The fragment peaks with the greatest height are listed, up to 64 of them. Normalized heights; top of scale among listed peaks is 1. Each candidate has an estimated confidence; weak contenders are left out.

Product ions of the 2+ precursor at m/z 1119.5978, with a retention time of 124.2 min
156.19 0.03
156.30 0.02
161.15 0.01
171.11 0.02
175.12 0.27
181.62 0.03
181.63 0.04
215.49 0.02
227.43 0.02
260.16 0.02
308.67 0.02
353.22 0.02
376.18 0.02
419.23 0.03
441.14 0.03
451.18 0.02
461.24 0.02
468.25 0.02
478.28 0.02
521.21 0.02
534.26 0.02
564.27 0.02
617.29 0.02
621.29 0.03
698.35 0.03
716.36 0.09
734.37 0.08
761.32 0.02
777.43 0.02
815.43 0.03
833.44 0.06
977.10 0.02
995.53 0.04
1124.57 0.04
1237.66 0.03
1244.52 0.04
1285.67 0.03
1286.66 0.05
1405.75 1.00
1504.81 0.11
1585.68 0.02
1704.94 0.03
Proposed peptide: AVFTDSLVPALEAFGLEGVFR
Estimated confidence: firm
Molecular formula: C105H160N24O30
Calculated monoisotopic mass: 2237.1732 Da
Precursor mass error: +3.5 ppm
Bonds covered: 12 of 20
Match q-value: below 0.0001
Order not shown by the fragments: A1-V2, F3-T4, P9-A10, A13-F14, G15-E17, G18-F20
Matched peaks:
156.19 0.03 <?>
156.30 0.02 <?>
161.15 0.01 <?>
171.11 0.02 <b2>
175.12 0.27 <y1>
181.62 0.03 <?>
181.63 0.04 <?>
215.49 0.02 <?>
227.43 0.02 <?>
260.16 0.02 <?>
308.67 0.02 <?>
353.22 0.02 <?>
376.18 0.02 <?>
419.23 0.03 <b4>
441.14 0.03 <?>
451.18 0.02 <FTDS internal>
461.24 0.02 <y4-NH3>
468.25 0.02 <?>
478.28 0.02 <y4>
521.21 0.02 <?>
534.26 0.02 <b5>
564.27 0.02 <?>
617.29 0.02 <?>
621.29 0.03 <b6>
698.35 0.03 <?>
716.36 0.09 <b7-H2O>
734.37 0.08 <b7>
761.32 0.02 <?>
777.43 0.02 <y7>
815.43 0.03 <b8-H2O>
833.44 0.06 <b8>
977.10 0.02 <?>
995.53 0.04 <y9>
1124.57 0.04 <y10>
1237.66 0.03 <y11>
1244.52 0.04 <?>
1285.67 0.03 <?>
1286.66 0.05 <?>
1405.75 1.00 <y13>
1504.81 0.11 <y14>
1585.68 0.02 <?>
1704.94 0.03 <y16>

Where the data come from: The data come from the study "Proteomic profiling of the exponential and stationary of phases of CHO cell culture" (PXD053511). The sample is from Cricetulus griseus. Sample details: strain: CHO-K1GS (non-antibody producing); material: cell pellet; medium: CD FortiCHO with 4 mM L-glutamine; treatment: cycloheximide before harvest; dose: 100 µg/ml for 5 min; time: 96 h (exponential phase). Proteolysis was carried out with trypsin. Instrument and fragmentation method: Orbitrap Eclipse, HCD.